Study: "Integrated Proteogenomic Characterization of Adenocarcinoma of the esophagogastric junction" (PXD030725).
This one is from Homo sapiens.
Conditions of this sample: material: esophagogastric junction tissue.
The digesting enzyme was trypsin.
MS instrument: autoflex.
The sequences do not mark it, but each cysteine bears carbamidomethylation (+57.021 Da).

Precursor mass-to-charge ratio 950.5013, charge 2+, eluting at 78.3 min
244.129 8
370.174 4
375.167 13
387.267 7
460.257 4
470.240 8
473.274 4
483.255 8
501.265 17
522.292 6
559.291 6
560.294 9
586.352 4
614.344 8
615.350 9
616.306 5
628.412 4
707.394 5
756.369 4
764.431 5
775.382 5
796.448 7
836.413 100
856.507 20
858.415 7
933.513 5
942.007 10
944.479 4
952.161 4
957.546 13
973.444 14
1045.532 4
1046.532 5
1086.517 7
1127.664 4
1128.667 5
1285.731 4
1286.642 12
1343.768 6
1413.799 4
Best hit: TSAAGIISLLDEDEPQLK 0.90
Calculated monoisotopic mass: 1898.9837 Da | Share of listed intensity explained: 23% | Cleavages seen: 6 of 17 | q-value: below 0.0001 | Protein match: 26S proteasome non-ATPase regulatory subunit 1 (PSMD1, Q99460) | Position in protein: 3-20 | Precursor neutral mass: 1898.988 Da | Peptide ends: one end was not made by the enzyme
Explained peaks: 370.174 is b5-H2O, 483.255 is b6-H2O, 501.265 is b6, 586.352 is a7, 614.344 is b7, 796.448 is b9-H2O, 858.415 is y7, 973.444 is y8, 1086.517 is y9, 1286.642 is b13